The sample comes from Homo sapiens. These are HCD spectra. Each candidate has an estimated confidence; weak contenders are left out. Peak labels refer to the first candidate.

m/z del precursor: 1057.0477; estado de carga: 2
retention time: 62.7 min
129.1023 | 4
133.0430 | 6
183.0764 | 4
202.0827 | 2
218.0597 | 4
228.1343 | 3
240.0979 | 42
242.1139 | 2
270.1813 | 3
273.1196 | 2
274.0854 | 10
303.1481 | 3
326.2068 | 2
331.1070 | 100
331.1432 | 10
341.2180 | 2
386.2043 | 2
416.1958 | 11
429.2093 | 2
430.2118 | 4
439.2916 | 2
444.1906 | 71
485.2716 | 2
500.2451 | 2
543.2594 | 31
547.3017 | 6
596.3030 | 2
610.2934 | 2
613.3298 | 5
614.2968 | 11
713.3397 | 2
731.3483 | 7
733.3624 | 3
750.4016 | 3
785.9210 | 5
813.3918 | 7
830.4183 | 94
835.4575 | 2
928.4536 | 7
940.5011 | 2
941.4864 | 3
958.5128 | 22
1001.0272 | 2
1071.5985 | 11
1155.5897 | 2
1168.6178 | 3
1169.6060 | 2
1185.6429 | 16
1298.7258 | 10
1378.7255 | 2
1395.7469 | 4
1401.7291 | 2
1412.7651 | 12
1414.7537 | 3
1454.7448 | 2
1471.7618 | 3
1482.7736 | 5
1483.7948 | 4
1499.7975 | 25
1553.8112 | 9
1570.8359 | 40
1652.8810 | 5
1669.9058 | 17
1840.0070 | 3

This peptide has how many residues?
19 residues in total.

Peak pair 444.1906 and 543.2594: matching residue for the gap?
The spacing comes out at 99.0688. That corresponds to valine (V), residue mass 99.0684.

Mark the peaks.
547.3017 [y4], 733.3624 [y6 +GE], 830.4183 [y7 +P], 958.5128 [y8 +K], 1071.5985 [y9 +L], 1185.6429 [y10 +N], 1298.7258 [y11 +L], 1412.7651 [y12 +N], 1499.7975 [y13 +S], 750.4016 [y13^2], 1570.8359 [y14 +A], 785.9210 [y14^2], 1669.9058 [y15 +V], 835.4575 [y15^2], 1840.0070 [y17 +GL], 274.0854 [b2 +(+42.01)-AC(+57.02)], 331.1070 [b3 +G], 444.1906 [b4 +L], 543.2594 [b5 +V], 614.2968 [b6 +A], 928.4536 [b9 +SNL], 1155.5897 [b11 +NL], 813.3918 [y7-NH3], 940.5011 [y8-H2O], 941.4864 [y8-NH3], 1168.6178 [y10-NH3], 1395.7469 [y12-NH3], 1482.7736 [y13-NH3], 1553.8112 [y14-NH3], 1652.8810 [y15-NH3], 416.1958 [a4], 202.0827 [int SN], 218.0597 [int C(+57.02)G], 228.1343 [int NL], 270.1813 [int GLV], 273.1196 [int ASN], 331.1432 [int C(+57.02)GL], 341.2180 [int LNL], 386.2043 [int ASNL], 429.2093 [int SNLN], 430.2118 [int C(+57.02)GLV], 713.3397 [int PGEC(+57.02)LR], 133.0430 [immonium C(cam)]

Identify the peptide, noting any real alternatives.
(+42.01)-AC(+57.02)GLVASNLNLKPGEC(+57.02)LRV
Reliability: confident, 99%

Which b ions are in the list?
b2, b3, b4, b5, b6, b9 and b11.

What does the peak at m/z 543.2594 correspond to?
For m/z 543.2594, the assignment is b5: the first 5 residues (ACGLV), charge 1+.

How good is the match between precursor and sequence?
We calculate m/z 1057.0483, so the error is -0.5 ppm.